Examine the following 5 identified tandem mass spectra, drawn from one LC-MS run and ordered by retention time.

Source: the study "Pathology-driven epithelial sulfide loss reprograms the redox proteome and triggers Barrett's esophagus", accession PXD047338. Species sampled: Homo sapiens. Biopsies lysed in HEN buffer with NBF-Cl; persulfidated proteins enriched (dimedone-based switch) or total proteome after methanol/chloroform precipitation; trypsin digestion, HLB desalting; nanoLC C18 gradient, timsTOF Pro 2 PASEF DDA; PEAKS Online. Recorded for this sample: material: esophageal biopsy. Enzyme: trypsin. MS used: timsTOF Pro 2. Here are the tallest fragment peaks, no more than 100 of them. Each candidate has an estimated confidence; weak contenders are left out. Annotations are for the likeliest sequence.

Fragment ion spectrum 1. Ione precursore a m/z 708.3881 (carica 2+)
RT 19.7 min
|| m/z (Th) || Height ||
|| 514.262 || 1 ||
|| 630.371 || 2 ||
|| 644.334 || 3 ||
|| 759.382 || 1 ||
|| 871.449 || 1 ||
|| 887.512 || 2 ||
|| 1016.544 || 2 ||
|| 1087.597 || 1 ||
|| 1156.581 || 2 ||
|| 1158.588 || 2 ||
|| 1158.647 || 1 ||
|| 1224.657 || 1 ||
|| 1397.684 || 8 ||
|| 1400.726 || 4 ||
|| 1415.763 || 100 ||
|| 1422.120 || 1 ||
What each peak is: 630.371 -> y5; 887.512 -> y7; 1016.544 -> y8; 1087.597 -> y9; 1158.647 -> y10; 644.334 -> y11^2; 1156.581 -> b10; 1415.763 -> prec
Candidate peptides:
#1 KEAAEKEQELLK, probability 0.90

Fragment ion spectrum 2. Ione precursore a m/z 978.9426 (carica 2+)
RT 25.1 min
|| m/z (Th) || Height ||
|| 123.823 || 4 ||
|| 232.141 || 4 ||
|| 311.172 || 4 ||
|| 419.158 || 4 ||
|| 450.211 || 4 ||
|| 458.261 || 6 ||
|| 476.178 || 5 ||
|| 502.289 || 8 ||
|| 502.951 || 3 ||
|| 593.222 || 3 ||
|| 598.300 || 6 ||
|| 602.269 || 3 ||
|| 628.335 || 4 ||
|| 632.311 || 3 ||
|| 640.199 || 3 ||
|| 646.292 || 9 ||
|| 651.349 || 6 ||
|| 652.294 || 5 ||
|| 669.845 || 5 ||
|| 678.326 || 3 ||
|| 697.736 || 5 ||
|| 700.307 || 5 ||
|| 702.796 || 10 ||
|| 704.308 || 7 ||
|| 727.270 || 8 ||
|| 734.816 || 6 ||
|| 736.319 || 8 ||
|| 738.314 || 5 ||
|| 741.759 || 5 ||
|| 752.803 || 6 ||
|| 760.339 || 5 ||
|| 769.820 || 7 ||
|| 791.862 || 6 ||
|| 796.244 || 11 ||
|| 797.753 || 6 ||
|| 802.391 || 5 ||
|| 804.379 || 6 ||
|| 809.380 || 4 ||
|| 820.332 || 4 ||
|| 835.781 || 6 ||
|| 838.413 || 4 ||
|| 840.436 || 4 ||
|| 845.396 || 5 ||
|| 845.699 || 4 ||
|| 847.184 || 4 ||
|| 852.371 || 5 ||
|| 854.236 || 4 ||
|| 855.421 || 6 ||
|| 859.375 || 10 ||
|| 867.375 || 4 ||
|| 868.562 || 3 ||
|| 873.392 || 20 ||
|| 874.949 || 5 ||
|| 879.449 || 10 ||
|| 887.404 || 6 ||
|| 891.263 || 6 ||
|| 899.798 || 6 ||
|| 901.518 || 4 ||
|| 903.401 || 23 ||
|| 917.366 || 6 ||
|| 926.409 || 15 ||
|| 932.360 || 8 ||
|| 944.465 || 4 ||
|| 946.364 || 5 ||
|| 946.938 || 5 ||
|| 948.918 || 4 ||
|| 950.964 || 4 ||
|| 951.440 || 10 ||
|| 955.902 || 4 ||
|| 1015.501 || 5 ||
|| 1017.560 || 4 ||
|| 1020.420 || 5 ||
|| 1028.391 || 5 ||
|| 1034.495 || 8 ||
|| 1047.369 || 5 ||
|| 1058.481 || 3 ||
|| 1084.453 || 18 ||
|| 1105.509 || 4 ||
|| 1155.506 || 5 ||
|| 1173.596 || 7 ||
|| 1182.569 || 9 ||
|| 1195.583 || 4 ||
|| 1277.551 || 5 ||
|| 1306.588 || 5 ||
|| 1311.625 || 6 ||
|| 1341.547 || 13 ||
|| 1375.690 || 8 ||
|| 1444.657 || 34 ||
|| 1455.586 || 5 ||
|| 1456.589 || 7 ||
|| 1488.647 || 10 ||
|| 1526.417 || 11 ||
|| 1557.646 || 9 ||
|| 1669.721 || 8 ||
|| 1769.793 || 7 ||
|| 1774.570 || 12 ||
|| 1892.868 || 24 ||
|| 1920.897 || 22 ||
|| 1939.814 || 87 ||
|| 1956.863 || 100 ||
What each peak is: 450.211 -> y4; 738.314 -> y7; 1084.453 -> y10; 1155.506 -> y11; 1341.547 -> y13; 1455.586 -> y14; 1669.721 -> y16; 502.289 -> b5; 802.391 -> b8; 944.465 -> b10; 1306.588 -> b13; 1277.551 -> y13-CH4SO; 769.820 -> y15-H2O^2; 926.409 -> y18-H2O^2; 855.421 -> b9-H2O; 946.938 -> prec-CH4SO^2; 1956.863 -> prec; 1456.589 -> y14 isotope
Candidate peptides:
#1 STVLTNGEAAM[+15.9949]QSSNSESK, probability 0.90

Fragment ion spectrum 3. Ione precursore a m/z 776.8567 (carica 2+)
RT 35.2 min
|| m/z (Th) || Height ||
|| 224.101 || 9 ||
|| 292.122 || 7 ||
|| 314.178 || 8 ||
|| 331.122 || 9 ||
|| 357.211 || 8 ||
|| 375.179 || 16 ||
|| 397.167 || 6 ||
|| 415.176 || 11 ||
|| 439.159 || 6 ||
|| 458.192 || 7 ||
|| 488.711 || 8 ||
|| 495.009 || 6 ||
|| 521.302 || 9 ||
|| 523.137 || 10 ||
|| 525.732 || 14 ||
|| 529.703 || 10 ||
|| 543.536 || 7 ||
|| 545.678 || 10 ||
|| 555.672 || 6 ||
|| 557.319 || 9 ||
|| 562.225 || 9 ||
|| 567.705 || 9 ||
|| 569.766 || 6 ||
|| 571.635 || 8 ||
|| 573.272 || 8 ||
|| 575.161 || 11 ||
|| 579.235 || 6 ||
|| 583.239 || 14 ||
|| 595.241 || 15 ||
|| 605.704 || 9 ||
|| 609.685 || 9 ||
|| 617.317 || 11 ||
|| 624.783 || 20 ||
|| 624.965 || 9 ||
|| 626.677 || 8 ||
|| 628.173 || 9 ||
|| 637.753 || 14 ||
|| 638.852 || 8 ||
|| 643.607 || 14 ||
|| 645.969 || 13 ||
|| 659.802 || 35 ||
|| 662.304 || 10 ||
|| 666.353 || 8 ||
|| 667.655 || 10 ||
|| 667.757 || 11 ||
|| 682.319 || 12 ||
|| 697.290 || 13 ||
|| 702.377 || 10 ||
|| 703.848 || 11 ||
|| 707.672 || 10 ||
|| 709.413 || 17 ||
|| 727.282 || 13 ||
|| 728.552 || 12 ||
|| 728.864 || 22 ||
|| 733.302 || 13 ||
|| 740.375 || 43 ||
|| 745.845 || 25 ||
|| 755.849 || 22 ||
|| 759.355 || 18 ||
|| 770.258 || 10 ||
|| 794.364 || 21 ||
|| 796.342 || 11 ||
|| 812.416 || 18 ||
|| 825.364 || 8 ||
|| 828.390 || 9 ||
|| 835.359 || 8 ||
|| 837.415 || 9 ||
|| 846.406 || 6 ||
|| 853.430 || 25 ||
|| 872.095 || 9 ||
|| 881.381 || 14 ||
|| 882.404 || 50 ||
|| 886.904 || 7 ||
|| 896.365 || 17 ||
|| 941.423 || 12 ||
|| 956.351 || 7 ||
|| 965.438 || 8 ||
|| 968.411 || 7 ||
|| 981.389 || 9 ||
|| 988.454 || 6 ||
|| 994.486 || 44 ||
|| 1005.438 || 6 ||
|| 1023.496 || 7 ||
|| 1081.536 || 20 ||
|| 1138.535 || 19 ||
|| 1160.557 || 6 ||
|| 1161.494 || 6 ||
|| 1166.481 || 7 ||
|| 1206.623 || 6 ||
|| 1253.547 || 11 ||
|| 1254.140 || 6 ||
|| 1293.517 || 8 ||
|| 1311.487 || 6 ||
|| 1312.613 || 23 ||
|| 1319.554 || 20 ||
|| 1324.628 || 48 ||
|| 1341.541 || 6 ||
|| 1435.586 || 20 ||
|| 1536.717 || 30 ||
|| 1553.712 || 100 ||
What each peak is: 794.364 -> y7; 881.381 -> y8; 994.486 -> y9; 1081.536 -> y10; 1138.535 -> y11; 569.766 -> y11^2; 1253.547 -> y12; 1324.628 -> y13; 415.176 -> b4; 759.355 -> b8; 1293.517 -> b13; 357.211 -> y3-H2O; 397.167 -> b4-H2O; 1161.494 -> b12-NH3
Candidate peptides:
#1 VEADGSLSSM[+15.9949]QGDLK, probability 0.99

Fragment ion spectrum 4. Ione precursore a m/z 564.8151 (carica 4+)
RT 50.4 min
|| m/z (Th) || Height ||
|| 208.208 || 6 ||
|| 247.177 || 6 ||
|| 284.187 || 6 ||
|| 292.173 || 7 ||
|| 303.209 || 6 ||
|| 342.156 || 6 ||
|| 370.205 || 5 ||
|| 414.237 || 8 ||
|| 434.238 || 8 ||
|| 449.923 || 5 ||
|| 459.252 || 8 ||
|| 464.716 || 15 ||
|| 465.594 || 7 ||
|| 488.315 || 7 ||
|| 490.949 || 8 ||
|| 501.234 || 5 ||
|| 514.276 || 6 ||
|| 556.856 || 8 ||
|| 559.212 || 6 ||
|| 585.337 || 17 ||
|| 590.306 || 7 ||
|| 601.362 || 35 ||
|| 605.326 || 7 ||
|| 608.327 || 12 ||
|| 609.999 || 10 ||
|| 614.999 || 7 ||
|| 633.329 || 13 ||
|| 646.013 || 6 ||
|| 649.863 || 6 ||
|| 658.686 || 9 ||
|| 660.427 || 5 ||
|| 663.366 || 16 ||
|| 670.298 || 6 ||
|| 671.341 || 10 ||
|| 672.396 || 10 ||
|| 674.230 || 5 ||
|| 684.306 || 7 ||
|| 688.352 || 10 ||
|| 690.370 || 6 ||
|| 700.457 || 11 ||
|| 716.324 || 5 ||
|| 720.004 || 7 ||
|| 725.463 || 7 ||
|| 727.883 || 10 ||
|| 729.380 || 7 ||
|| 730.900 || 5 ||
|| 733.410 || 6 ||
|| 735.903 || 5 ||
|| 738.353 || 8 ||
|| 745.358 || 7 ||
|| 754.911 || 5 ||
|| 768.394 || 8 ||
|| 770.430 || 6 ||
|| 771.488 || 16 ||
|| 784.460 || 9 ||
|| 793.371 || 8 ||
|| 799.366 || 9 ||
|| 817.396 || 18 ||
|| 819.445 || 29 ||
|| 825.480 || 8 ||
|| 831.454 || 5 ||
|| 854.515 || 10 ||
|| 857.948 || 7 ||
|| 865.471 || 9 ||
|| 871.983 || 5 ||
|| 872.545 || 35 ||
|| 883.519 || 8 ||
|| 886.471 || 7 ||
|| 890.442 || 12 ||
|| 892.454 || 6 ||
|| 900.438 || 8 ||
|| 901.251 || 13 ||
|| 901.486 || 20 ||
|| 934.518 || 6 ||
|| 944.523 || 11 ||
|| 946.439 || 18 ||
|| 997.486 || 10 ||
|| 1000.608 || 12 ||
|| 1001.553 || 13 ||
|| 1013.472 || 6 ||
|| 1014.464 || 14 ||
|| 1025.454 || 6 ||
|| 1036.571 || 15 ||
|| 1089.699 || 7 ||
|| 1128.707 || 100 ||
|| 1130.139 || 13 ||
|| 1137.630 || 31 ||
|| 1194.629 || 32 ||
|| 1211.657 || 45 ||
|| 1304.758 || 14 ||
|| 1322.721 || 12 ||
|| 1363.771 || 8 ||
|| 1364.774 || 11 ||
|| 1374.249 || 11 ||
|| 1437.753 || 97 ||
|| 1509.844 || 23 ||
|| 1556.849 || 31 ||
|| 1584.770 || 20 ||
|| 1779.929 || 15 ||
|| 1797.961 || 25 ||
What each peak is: 601.362 -> y6; 672.396 -> y7; 901.486 -> y18^2; 1036.571 -> b10; 1137.630 -> b11; 1194.629 -> b12; 1322.721 -> b13; 1437.753 -> b14; 414.237 -> y4-NH3; 730.900 -> y15-NH3^2; 690.370 -> b6-H2O; 819.445 -> b16-H2O^2; 370.205 -> internal AGIQ
Candidate peptides:
#1 NSRPRPASLGTGKDFAGIQVGK, probability 0.90

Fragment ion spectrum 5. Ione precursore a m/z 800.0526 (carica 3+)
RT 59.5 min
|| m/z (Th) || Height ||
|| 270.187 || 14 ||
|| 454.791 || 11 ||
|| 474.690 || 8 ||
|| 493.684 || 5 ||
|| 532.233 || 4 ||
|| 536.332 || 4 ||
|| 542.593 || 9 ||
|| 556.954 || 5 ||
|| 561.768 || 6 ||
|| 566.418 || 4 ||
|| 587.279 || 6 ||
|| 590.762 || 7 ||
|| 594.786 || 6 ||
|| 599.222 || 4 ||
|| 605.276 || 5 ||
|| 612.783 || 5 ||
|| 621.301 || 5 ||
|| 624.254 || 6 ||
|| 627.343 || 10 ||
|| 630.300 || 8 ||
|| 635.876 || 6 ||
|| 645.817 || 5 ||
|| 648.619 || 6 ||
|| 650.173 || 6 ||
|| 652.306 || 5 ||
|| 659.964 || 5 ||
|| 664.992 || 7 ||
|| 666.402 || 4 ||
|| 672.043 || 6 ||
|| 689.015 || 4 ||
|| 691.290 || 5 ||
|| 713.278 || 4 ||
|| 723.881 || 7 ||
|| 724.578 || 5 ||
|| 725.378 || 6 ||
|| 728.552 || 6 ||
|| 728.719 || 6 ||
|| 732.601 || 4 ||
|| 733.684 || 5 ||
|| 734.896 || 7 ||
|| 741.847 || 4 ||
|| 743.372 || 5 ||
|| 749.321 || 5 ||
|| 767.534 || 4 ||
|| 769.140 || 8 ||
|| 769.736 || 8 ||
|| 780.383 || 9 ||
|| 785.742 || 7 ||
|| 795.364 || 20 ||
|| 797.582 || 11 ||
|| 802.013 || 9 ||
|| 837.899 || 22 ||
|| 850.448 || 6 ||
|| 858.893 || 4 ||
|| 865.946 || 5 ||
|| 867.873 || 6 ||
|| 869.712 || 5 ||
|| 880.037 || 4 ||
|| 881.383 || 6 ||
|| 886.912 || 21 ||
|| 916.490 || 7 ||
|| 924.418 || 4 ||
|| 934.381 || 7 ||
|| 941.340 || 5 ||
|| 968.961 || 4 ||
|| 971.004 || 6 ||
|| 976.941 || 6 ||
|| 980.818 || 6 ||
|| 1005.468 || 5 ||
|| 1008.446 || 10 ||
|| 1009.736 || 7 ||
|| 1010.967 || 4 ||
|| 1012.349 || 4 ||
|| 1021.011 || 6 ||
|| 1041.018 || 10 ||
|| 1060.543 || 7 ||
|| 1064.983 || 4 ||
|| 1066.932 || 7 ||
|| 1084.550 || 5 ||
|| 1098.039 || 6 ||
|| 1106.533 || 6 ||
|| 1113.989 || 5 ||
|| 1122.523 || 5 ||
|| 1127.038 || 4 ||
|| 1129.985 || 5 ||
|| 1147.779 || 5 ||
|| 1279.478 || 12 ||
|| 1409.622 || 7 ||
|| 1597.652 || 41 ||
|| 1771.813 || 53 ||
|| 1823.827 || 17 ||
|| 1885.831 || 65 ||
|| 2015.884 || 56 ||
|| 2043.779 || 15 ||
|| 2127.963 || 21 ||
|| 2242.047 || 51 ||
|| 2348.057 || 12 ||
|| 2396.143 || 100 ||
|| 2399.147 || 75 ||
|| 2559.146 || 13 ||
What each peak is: 652.306 -> y12^2; 837.899 -> y16^2; 1771.813 -> y17; 2015.884 -> y19; 1008.446 -> y19^2; 1064.983 -> y20^2; 2242.047 -> y21; 627.343 -> b6
Candidate peptides:
#1 GVLLEDPEQGGEDPGKPSDAM[+15.9949]LK, probability 0.85